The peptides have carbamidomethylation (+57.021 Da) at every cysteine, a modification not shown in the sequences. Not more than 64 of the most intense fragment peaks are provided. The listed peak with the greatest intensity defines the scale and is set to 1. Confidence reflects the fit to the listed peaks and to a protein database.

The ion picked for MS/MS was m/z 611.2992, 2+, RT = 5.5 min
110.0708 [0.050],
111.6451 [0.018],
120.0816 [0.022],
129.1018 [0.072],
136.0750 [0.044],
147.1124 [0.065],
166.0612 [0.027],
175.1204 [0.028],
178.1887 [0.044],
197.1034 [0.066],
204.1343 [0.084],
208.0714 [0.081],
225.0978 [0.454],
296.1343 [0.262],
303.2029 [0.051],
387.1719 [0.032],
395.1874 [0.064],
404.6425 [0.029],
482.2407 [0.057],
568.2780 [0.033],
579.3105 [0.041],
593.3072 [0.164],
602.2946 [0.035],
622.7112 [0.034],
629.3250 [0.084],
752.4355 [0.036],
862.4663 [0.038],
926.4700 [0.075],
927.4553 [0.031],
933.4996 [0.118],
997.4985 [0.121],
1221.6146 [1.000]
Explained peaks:
110.07  imm. H
120.08  imm. F
129.10  y1-H2O
147.11  y1
197.10  a2
204.13  y2
225.10  b2
296.13  b3
303.20  y3
579.31  y5
602.29  precursor-H2O^2+
862.47  y8-CH4SO
926.47  y8
933.50  y9-CH4SO
997.50  y9
Best hit: SHAVTM[Oxidation]FEVGK - 0.99
PTMs: oxidation on M6
Elemental formula: C53H84N14O17S
Calculated mass: 1220.5860 Da
Error: -1.7 ppm
Backbone bonds with an ion: 6 of 10
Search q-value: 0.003

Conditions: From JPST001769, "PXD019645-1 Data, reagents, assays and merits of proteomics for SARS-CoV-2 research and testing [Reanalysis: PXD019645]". The proteins were cleaved with trypsin. MS instrument: Orbitrap Fusion Lumos.